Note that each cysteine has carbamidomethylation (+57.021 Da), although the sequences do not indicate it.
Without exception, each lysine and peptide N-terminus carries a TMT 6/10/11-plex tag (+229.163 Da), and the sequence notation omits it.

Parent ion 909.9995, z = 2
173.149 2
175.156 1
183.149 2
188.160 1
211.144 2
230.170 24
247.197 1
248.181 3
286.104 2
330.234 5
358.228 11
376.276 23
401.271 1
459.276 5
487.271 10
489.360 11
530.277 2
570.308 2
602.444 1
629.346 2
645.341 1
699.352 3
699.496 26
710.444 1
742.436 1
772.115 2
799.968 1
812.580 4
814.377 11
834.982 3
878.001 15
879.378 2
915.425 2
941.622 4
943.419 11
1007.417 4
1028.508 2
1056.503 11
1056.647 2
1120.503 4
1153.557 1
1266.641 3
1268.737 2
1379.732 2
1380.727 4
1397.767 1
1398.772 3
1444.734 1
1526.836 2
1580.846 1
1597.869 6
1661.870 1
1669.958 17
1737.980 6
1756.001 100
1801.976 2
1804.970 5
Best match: QEM(ox)EDELPIIK
Estimated probability: 99%
Next best: nothing close
PTMs: oxidation on M3; Error: -0.3 ppm; Share of listed intensity explained: 52%; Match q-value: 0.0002; Residues the ladder does not order: M3-E4
Peak assignments: 230.170 whole tag, 330.234 a1, 358.228 b1, 376.276 y1, 459.276 a2, 487.271 b2, 489.360 y2, 570.308 b3-CH4SO, 602.444 y3, 699.352 b4-CH4SO, 699.496 y4, 812.580 y5, 814.377 b5-CH4SO, 878.001 precursor-CH4SO²⁺, 941.622 y6, 943.419 b6-CH4SO, 1007.417 b6, 1056.503 b7-CH4SO, 1056.647 y7, 1120.503 b7, 1153.557 b8-CH4SO, 1266.641 b9-CH4SO, 1268.737 y9-CH4SO, 1379.732 b10-CH4SO, 1397.767 y10-CH4SO, 1444.734 y10-NH3

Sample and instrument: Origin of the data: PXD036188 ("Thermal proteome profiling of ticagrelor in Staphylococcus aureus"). In terms of species, the sample is from Staphylococcus aureus. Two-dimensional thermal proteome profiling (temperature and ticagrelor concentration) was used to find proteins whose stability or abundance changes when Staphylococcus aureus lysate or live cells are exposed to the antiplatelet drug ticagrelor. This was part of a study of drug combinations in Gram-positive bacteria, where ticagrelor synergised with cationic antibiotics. Conditions of this sample: tmt mix: ticagrelor doses and temperatures (2D thermal proteome profiling). Protein digestion was performed with trypsin. These spectra were measured on Q Exactive.